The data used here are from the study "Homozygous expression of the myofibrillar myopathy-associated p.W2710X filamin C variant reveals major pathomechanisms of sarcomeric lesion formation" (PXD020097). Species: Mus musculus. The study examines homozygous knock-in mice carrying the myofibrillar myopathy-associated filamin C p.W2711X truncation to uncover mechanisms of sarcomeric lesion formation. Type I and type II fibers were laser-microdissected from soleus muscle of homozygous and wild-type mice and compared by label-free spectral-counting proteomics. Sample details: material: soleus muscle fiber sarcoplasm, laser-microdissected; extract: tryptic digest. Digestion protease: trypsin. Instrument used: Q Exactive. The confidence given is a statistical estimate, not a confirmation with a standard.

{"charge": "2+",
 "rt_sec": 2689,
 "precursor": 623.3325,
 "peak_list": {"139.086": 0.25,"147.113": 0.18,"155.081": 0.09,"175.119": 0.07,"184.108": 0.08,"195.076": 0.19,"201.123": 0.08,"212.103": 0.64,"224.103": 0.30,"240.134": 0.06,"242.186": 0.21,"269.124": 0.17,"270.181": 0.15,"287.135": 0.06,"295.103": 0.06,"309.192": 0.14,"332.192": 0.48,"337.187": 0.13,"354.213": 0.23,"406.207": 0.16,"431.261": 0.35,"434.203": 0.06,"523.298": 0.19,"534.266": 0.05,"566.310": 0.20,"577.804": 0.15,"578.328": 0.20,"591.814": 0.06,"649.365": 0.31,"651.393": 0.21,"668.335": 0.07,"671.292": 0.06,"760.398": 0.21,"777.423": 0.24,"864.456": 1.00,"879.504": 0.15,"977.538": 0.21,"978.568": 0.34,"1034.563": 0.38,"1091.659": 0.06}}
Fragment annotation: y1 +K = 147.113; y3 +GQ = 332.192; y4 +V = 431.261; y5 +F = 578.328; y6 +A = 649.365; y7 +Q = 777.423; y8 +S = 864.456; y9 +L = 977.538; y10 +G = 1034.563; y11 2+ +P = 566.310; b2 +(+57.02)-GP = 212.103; b3 +G = 269.124; b7 = 668.335; y7-NH3 = 760.398; a2 = 184.108; int(PG) = 155.081; int(LS) = 201.123; int(SQA) = 287.135; int(SQAF) = 434.203
Candidate: (+57.02)-GPGLSQAFVGQK (prob. 0.65) / something else (prob. 0.35)
Observed mass: 1244.650 Da